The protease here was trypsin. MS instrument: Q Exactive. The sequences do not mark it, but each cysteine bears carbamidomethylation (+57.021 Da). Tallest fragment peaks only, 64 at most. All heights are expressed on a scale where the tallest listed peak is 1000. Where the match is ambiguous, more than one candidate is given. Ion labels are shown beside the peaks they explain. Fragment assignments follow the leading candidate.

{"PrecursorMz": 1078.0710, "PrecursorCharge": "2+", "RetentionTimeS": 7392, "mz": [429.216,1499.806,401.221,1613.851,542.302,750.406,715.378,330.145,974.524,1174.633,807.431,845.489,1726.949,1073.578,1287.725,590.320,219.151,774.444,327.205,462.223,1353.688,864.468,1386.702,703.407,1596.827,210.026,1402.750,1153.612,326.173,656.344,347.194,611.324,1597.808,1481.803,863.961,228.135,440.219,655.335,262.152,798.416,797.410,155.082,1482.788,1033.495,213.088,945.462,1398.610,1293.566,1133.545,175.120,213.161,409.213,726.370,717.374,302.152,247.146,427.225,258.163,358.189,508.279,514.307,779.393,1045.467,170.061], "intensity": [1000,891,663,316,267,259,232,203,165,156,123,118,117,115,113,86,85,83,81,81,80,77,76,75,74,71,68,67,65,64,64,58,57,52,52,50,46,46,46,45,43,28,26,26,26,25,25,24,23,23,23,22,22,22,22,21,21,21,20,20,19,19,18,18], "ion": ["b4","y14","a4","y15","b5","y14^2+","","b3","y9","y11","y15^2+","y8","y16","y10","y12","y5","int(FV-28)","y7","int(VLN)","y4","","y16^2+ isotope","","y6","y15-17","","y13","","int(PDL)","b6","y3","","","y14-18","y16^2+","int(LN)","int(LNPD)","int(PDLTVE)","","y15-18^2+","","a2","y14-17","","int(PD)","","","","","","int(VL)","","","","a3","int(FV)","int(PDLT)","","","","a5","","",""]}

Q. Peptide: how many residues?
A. The peptide has 20 residues.

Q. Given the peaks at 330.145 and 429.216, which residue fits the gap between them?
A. The distance between the peaks is 99.071, which fits the residue mass of valine (V), 99.068.

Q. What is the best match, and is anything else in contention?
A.
- (pyro)-QAFVLNPDLTVEAALKDAEK [0.99]

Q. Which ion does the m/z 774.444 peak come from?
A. m/z 774.444 = y7; the last 7 residues (ALKDAEK), charge 1+.

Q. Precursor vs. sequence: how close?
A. The theoretical value, m/z 1078.0677, yields a relative error of +3.1 ppm.

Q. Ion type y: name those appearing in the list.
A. y3, y4, y5, y6, y7, y8, y9, y10, y11, y12, y13, y14, y15 and y16.